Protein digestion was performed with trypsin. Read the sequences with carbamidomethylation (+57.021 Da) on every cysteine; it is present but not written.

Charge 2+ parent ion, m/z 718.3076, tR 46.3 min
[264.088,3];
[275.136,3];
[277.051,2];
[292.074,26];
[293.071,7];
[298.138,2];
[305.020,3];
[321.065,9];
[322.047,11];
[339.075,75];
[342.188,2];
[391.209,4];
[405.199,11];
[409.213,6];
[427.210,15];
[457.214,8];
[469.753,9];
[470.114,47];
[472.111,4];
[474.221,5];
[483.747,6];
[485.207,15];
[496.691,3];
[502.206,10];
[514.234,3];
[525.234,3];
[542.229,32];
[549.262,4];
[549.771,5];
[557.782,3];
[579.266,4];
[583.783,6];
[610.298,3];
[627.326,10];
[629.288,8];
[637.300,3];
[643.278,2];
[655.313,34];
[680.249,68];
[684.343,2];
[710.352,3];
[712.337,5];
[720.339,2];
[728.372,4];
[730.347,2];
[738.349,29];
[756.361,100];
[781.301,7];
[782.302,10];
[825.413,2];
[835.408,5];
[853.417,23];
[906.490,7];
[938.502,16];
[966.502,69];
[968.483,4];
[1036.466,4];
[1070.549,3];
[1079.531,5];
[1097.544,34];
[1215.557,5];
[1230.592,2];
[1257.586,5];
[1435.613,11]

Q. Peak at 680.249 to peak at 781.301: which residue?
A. Gap: 101.052 | Match: threonine (T) | Residue mass: 101.048

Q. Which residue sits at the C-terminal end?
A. Cysteine, written C.

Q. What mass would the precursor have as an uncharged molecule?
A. 1434.601 Da [(m/z − 1.00728) × 2].

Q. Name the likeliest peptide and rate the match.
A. AFEHGITPIMCC, 0.99

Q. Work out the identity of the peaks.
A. 292.074 -> int. MC, 321.065 -> y(2)-H2O+, 339.075 -> y(2)+, 409.213 -> int. HGIT, 427.210 -> b(8)++, 457.214 -> a(4)+, 470.114 -> y(3)+, 483.747 -> b(9)++, 485.207 -> b(4)+, 514.234 -> a(5)+, 542.229 -> b(5)+, 549.262 -> b(10)++, 629.288 -> b(11)++, 637.300 -> b(6)-H2O+, 655.313 -> b(6)+, 680.249 -> y(5)+, 738.349 -> b(7)-H2O+, 756.361 -> b(7)+, 781.301 -> y(6)+, 825.413 -> a(8)+, 835.408 -> b(8)-H2O+, 853.417 -> b(8)+, 938.502 -> a(9)+, 966.502 -> b(9)+, 1079.531 -> b(10)-H2O+, 1097.544 -> b(10)+, 1257.586 -> b(11)+, 1435.613 -> prec+

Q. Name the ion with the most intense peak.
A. The ion at m/z 756.361 is b(7)+, corresponding to the first 7 residues (AFEHGIT), charge 1+.

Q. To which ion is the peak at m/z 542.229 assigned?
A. Peak at m/z 542.229, assigned b(5)+: the first 5 residues (AFEHG), charge 1+.

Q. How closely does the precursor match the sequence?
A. Calculated m/z: 718.3120; error: -6.1 ppm.

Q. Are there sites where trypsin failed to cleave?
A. None were missed.